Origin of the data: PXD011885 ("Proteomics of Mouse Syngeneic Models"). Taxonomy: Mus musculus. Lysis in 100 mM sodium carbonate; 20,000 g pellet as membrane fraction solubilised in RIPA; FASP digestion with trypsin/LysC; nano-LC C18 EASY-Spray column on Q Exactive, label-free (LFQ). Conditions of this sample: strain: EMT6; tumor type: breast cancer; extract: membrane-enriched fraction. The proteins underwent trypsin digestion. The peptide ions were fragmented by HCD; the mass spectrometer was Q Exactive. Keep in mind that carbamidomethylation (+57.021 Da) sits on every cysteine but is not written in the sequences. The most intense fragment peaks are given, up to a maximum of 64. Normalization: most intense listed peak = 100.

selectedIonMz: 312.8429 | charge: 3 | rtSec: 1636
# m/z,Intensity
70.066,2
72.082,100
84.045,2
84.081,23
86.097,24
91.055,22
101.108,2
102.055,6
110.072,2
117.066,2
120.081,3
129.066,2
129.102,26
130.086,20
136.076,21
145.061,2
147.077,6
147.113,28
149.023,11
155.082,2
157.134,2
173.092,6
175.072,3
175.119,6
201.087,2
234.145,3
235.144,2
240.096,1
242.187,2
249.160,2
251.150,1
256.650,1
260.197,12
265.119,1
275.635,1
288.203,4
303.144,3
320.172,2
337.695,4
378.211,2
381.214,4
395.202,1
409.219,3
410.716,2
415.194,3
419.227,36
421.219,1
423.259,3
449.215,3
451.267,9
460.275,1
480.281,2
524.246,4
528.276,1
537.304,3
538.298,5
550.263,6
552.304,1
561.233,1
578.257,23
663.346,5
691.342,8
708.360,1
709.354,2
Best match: VYREELK, good, 95%
Calculated mass: 935.5076 Da | Precursor error: -0.8 ppm | Share of listed intensity explained: 69% | Protein: Annexin A1 (Anxa1, P10107) | Neutral mass: 935.507 Da
Annotated peaks:
m/z 72.082: immonium V
m/z 84.045: immonium E-H2O
m/z 84.081: immonium K-NH3
m/z 86.097: immonium L/I
m/z 101.108: immonium K
m/z 102.055: immonium E
m/z 129.102: y1-H2O
m/z 130.086: y1-NH3
m/z 136.076: immonium Y
m/z 147.113: y1
m/z 235.144: a2
m/z 242.187: y2-H2O
m/z 260.197: y2
m/z 320.172: internal YR
m/z 337.695: y5++
m/z 410.716: y6-NH3++
m/z 415.194: internal REE
m/z 419.227: y6++
m/z 449.215: internal YRE
m/z 528.276: internal REEL
m/z 578.257: internal YREE